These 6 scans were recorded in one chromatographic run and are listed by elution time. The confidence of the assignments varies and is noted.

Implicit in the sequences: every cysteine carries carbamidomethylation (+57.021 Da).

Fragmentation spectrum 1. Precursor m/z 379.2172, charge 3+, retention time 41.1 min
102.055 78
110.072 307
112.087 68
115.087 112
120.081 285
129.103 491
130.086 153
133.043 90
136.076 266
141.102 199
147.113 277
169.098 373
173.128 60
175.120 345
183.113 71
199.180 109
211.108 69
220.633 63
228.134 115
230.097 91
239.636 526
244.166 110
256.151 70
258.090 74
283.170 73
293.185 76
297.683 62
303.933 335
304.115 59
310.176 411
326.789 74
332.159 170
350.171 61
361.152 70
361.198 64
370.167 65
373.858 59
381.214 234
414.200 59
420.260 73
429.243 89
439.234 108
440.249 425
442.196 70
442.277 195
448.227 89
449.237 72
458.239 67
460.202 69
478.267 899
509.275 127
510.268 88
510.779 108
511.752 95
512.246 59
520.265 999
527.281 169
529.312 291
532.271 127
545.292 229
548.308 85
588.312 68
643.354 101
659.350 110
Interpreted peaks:
ion	m/z
y1-H2O	129.103
y1-NH3	130.086
imm(Y)	136.076
y1	147.113
y4++	239.636
int DST	304.115
y2	310.176
int PAY	332.159
y3	381.214
y4	478.267
b5-H2O	527.281
b5	545.292
Suggested sequence: IKDSTLPAYK
Posterior probability: 0.99
PTMs: none | Calculated mass: 1134.6285 Da | Taxon: Mus musculus

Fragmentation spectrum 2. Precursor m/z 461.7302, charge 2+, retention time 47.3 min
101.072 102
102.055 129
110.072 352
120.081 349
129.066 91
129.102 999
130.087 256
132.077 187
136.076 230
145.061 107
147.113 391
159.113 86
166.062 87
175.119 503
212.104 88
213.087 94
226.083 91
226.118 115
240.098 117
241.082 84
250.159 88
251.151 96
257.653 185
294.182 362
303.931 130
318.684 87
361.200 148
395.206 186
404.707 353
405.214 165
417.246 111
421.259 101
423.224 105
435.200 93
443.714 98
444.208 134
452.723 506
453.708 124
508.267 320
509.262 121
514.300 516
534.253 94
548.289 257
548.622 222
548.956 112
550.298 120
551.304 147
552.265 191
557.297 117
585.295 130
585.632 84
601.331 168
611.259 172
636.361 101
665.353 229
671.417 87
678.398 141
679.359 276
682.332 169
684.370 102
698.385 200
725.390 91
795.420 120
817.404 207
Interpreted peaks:
ion	m/z
a1	101.072
imm(E)	102.055
imm(F)	120.081
y1-H2O	129.102
y1-NH3	130.087
y1	147.113
b2-H2O	240.098
b2-NH3	241.082
y2	294.182
y3-H2O	405.214
y3	423.224
parent-H2O++	452.723
y4-H2O	534.253
y4	552.265
y5	665.353
Suggested sequence: QELEEFK
Posterior probability: 0.99
PTMs: none | Calculated mass: 921.4444 Da | Taxon: Mus musculus

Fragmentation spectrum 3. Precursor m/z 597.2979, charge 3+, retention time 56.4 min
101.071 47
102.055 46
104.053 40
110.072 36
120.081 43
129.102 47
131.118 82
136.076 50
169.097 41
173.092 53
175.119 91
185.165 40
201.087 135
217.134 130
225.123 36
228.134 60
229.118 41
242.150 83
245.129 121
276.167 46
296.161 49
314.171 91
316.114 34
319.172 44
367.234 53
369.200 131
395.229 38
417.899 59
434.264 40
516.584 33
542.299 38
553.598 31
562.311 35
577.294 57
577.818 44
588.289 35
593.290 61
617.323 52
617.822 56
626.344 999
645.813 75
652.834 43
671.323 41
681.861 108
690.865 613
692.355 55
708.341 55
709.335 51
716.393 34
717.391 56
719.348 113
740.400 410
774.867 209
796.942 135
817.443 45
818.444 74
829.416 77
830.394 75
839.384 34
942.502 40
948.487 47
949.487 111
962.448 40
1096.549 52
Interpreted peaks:
ion	m/z
imm(Q)	101.071
imm(E)	102.055
imm(H)	110.072
imm(Y)	136.076
y1	175.119
b2-NH3	225.123
b2	242.150
y2	276.167
y5	593.290
y11++	652.834
y6	692.355
y13++	774.867
y7	829.416
y8	942.502
Suggested sequence: LQDEAYQLHVSTETR
Posterior probability: 0.99
PTMs: none | Calculated mass: 1788.8642 Da | Taxon: Mus musculus

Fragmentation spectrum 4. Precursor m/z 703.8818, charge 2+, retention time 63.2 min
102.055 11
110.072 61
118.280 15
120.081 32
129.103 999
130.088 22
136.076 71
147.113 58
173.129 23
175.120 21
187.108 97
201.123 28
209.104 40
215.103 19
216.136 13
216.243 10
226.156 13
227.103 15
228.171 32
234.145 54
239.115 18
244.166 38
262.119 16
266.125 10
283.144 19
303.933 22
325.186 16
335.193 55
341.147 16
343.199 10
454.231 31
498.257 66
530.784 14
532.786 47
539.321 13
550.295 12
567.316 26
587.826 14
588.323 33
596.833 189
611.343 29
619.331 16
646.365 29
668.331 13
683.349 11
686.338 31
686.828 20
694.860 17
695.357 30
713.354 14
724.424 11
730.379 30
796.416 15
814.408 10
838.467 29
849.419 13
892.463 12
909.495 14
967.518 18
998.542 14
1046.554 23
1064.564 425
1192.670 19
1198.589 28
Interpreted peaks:
ion	m/z
imm(E)	102.055
y1-H2O	129.103
y1-NH3	130.088
imm(Y)	136.076
y1	147.113
a2	187.108
b2	215.103
y2-H2O	216.136
int KP	226.156
int PE	227.103
int VK	228.171
y2	234.145
b3-H2O	325.186
y3	335.193
int PEN	341.147
b3	343.199
int PENL	454.231
y4	498.257
y9++	532.786
int PENLL	567.316
y10-H2O++	587.826
y10-NH3++	588.323
y10++	596.833
y5	611.343
y11++	646.365
y6	724.424
int PENLLY	730.379
b7	796.416
y7	838.467
y8	967.518
y9-H2O	1046.554
y9	1064.564
y10	1192.670
Suggested sequence: DVKPENLLYTSK
Posterior probability: 0.99
PTMs: none | Calculated mass: 1405.7453 Da

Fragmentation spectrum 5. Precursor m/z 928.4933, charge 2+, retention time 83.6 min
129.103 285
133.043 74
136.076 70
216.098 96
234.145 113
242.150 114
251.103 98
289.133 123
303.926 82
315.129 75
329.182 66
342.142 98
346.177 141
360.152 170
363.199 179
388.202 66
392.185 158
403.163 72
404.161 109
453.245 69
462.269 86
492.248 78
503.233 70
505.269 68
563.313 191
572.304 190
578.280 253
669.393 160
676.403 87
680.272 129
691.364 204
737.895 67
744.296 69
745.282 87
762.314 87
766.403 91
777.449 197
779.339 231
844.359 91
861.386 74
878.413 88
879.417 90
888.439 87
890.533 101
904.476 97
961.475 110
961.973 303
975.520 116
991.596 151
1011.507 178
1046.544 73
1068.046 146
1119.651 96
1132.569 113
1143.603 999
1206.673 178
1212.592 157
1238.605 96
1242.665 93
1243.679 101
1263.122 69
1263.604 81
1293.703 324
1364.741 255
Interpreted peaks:
ion	m/z
imm(Y)	136.076
b2	251.103
int SIQ	329.182
b3-H2O	346.177
y3	363.199
y4	462.269
b4	492.248
y5	563.313
y6	676.403
y14-H2O++	737.895
y7	777.449
y8	890.533
y10	1119.651
y11	1206.673
y12	1293.703
y13	1364.741
Suggested sequence: YSIQASSQTLTLTVTSR
Posterior probability: 0.99
PTMs: none | Calculated mass: 1854.9687 Da | Taxon: Mus musculus
Likely interfering peptide: GSNTCELVFEDCKVPAANVLSQESK (3+, m/z 928.11): y2 234.145, b4 360.152, y5 578.280, y6 691.364, b7 762.314, b8 861.386, y8 904.476, y9 975.520, y11 1143.603, y12 1242.665

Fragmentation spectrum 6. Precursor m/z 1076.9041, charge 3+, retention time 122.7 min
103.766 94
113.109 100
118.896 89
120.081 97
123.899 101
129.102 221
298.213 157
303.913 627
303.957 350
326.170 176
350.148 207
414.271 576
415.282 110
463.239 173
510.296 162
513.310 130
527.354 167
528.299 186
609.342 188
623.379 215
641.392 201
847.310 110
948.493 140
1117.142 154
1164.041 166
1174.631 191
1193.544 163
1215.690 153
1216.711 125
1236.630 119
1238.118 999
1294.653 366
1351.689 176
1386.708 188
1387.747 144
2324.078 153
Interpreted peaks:
ion	m/z
imm(F)	120.081
y1-H2O	129.102
int LLA	298.213
b3-H2O	326.170
b5-H2O	510.296
b5	528.299
b6-H2O	623.379
b6	641.392
y9	1236.630
y21++	1238.118
y22++	1294.653
y24++	1386.708
Suggested sequence: ETLLALLPGLSISAHQNYAEWLQEFKEK
Posterior probability: 0.60
Other possibilities: anything else, 0.40

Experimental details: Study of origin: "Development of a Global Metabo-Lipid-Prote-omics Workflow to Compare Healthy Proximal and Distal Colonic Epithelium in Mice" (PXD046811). The sample analysed here came from Mus musculus. The peptides result from digestion with trypsin. The instrument was Q Exactive HF-X, and the fragmentation method was HCD.